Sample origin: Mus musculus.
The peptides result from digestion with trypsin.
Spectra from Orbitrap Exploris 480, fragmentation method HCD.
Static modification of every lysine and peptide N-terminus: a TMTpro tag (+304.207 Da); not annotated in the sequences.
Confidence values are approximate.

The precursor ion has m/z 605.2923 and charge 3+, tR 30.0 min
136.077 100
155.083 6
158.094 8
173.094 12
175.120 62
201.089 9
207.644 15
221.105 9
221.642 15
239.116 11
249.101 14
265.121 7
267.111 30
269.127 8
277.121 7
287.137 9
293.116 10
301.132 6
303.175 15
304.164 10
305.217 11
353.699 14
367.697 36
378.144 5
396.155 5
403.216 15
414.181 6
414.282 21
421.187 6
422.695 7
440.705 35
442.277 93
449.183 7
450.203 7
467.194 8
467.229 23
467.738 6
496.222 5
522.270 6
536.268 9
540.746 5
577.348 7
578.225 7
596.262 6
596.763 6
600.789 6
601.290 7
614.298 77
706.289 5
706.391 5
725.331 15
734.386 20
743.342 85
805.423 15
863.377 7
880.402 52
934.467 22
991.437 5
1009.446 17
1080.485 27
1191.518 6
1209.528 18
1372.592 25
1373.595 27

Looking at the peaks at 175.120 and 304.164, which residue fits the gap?
A gap of 129.044 fits glutamate (E), residue mass 129.043.

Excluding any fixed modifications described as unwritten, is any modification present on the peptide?
Nope.

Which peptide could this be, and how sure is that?
HYEAEHEFYER
Probability correct: 99%
Lower-ranked matches: none

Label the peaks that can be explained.
imm(Y) = 136.08; b1 = 442.28; y5 = 743.34; y4 = 614.30; y1 = 175.12; y6 = 880.40; b3^2 = 367.70; y6^2 = 440.71; int(EH) = 267.11; y8 = 1080.49; y10+i = 1373.60; y10 = 1372.59; y3 = 467.23; b5 = 934.47; a1 = 414.28; b3 = 734.39; y9 = 1209.53; y7 = 1009.45; b4 = 805.42; b2^2 = 303.18; y5-H2O = 725.33; b1^2 = 221.64; b4^2 = 403.22; int(EH-H2O) = 249.10; int(EA-CO) = 173.09; whole tag = 305.22; int(EH-CO) = 239.12; int(YE) = 293.12; y2 = 304.16; y2-NH3 = 287.14; int(EA) = 201.09; b6^2 = 536.27; y1-NH3 = 158.09; int(EAEH) = 467.19; a2 = 577.35; y6-NH3 = 863.38; y3-NH3 = 450.20; int(EF) = 277.12; int(YE-CO) = 265.12; b7^2+i = 601.29; b7^2 = 600.79; y9-H2O^2+i = 596.76; y9-H2O = 1191.52; b5^2 = 467.74; y9-H2O^2 = 596.26; int(HEF) = 414.18; int(EHE-H2O) = 378.14; y8^2 = 540.75; int(EHE) = 396.16; y7-H2O = 991.44; a3 = 706.39; y7-H2O^2 = 496.22

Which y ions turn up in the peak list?
y1, y2, y3, y4, y5, y6, y7, y8, y9 and y10.

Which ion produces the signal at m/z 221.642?
m/z 221.642 is identified as b1^2, representing the first residue (H), charge 2+.

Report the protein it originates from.
EPM2A-interacting protein 1 (Epm2aip1, Q8VEH5), residues 57 to 67.